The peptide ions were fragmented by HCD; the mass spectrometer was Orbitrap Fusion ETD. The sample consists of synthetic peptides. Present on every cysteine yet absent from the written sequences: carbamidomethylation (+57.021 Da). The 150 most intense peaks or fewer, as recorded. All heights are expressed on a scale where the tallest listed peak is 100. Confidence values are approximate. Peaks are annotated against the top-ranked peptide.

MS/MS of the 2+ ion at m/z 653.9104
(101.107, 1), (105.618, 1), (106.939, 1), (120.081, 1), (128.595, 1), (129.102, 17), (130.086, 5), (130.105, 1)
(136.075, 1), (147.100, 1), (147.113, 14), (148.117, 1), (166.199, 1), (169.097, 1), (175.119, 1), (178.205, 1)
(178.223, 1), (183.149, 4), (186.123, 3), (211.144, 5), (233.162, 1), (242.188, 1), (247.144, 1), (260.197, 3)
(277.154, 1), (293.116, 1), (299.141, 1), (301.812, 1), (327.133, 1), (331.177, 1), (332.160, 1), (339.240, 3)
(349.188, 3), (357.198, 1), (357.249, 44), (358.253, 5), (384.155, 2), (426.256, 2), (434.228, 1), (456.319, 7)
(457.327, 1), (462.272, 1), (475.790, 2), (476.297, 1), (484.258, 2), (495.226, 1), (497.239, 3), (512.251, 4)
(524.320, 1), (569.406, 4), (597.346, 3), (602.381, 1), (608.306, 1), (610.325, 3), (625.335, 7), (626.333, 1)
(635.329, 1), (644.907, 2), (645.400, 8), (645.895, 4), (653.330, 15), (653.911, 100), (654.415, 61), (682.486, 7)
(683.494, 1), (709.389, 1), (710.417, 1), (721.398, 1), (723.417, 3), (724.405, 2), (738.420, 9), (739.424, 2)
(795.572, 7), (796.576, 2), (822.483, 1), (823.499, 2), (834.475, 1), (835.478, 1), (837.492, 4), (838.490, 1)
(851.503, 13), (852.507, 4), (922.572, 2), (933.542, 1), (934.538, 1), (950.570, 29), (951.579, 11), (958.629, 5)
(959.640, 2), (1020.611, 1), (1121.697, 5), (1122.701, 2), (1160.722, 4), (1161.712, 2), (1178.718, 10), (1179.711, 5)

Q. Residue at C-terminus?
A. Lysine (K)

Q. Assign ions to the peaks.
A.
101.107  a1
129.102  y1-18
130.086  y1-17
130.105  y1-18 isotope
136.075  imm(Y)
147.113  y1
148.117  y1 isotope
169.097  b2-17
183.149  internal PL-28
186.123  b2
211.144  internal PL
242.188  y2-18
260.197  y2
277.154  internal YI
299.141  internal YY-28
327.133  internal YY
331.177  b3-18
332.160  b3-17
339.240  y3-18
349.188  b3
357.249  y3
358.253  y3 isotope
384.155  internal GYY
426.256  b7(2+)
456.319  y4
457.327  y4 isotope
475.790  b8(2+)
484.258  a4
495.226  b4-17
497.239  internal GYYI
512.251  b4
524.320  b9(2+)
569.406  y5
608.306  b5-17
625.335  b5
626.333  b5 isotope
644.907  prec-18(2+)
645.400  prec-17(2+)
653.911  prec(2+)
654.415  prec(2+) isotope
682.486  y6
683.494  y6 isotope
721.398  b6-17
738.420  b6
739.424  b6 isotope
795.572  y7
796.576  y7 isotope
834.475  b7-17
835.478  b7-17 isotope
851.503  b7
852.507  b7 isotope
922.572  a8
933.542  b8-17
934.538  b8-17 isotope
950.570  b8
951.579  b8 isotope
958.629  y8
959.640  y8 isotope
1121.697  y9
1122.701  y9 isotope
1178.718  y10
1179.711  y10 isotope

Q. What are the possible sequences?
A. KGYYIIIVPLK (high)